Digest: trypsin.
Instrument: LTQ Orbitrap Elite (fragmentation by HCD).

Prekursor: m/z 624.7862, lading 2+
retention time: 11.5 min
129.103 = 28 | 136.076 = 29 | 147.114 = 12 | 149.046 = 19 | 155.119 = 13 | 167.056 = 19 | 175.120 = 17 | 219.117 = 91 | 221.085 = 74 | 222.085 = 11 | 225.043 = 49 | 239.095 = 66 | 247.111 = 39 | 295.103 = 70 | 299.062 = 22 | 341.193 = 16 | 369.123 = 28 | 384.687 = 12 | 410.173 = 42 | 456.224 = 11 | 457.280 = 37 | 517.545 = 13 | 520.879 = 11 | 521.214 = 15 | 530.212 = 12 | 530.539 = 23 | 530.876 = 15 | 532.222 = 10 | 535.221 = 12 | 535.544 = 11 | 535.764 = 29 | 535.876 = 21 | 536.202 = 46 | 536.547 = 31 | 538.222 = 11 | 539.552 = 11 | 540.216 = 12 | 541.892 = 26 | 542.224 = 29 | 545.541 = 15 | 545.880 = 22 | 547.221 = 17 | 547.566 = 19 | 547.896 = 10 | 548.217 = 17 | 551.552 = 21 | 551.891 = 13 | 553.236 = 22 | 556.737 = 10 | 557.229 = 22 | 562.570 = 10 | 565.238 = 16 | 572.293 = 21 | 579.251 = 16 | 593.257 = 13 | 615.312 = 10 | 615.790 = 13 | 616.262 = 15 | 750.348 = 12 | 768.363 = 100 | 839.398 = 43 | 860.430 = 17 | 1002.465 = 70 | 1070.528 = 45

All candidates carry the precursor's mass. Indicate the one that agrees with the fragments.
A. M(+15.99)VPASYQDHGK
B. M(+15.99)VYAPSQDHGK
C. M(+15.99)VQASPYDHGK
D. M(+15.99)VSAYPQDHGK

M(+15.99)VYAPSQDHGK, labeled B. For the b and y ions, the match counts are 5 for A, 9 for B, 5 for C and 5 for D.

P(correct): 99%
Peak identities:
129.103: y1-H2O
136.076: imm(Y)
147.114: y1
219.117: a2
247.111: b2
341.193: y3
384.687: y7++
410.173: b3
456.224: y4
565.238: PSQDH internal
615.790: precursor-H2O++
750.348: y7-H2O
768.363: y7
839.398: y8
1002.465: y9